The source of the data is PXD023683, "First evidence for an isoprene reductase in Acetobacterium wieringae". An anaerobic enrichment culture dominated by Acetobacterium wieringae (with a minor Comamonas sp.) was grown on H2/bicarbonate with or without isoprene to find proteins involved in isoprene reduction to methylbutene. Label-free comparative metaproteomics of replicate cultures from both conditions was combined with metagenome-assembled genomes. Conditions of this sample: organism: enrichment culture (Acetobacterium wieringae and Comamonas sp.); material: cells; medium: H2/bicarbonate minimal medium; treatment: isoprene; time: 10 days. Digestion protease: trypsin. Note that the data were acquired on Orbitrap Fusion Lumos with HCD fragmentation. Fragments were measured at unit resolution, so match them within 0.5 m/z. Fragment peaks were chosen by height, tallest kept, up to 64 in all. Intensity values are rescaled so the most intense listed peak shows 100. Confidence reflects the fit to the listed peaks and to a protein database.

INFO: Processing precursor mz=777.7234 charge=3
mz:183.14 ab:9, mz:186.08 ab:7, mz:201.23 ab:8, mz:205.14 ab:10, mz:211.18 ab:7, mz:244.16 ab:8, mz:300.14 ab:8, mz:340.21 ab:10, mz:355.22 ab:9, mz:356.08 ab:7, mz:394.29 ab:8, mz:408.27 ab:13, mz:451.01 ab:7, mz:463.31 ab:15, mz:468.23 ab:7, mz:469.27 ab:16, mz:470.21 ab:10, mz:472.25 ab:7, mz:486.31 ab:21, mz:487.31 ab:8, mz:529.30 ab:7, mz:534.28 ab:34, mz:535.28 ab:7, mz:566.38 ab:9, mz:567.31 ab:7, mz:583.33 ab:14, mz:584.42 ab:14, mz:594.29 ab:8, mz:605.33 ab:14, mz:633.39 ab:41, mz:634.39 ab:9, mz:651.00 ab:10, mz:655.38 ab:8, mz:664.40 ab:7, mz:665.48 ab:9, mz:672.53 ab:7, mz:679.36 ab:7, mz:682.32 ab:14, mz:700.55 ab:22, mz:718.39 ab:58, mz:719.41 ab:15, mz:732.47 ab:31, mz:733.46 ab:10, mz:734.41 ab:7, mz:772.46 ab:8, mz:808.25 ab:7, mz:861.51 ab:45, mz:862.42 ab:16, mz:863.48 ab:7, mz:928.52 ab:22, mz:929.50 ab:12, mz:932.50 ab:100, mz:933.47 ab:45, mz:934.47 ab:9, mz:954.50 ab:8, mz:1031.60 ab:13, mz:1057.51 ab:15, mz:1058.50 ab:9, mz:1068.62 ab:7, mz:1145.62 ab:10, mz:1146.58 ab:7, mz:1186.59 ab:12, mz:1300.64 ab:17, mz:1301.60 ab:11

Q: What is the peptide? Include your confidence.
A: TMKEDLPLEENVAEVVANAMK
Probability: 99%
Other possibilities: none

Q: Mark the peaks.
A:
932.50  y_9+
718.39  b_6+
933.47  y_9+ isotope
861.51  y_8+
633.39  y_6+
534.28  y_5+
732.47  y_7+
700.55  b_12++ or y_19+++
928.52  b_8+
1300.64  b_11+
862.42  y_8+ isotope
463.31  y_4+
1057.51  b_9+
719.41  b_6+ isotope
605.33  b_5+
1031.60  y_10+
408.27  b_7++
1186.59  b_10+
929.50  b_8+ isotope
1301.60  b_11+ isotope
1145.62  y_11+
651.00  b_11++
733.46  y_7+ isotope
205.14  a_2+
1058.50  b_9+ isotope
634.39  y_6+ isotope
535.28  y_5+ isotope
529.30  b_9++
1146.58  y_11+ isotope
472.25  b_4-H2O+

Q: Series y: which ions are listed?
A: y4, y5, y6, y7, y8, y9, y10 and y11.

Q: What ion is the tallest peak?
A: The signal at m/z 932.50 is annotated y_9+: the last 9 residues (AEVVANAMK), charge 1+.

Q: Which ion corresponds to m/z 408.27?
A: m/z 408.27: b_7++, the first 7 residues (TMKEDLP), charge 2+.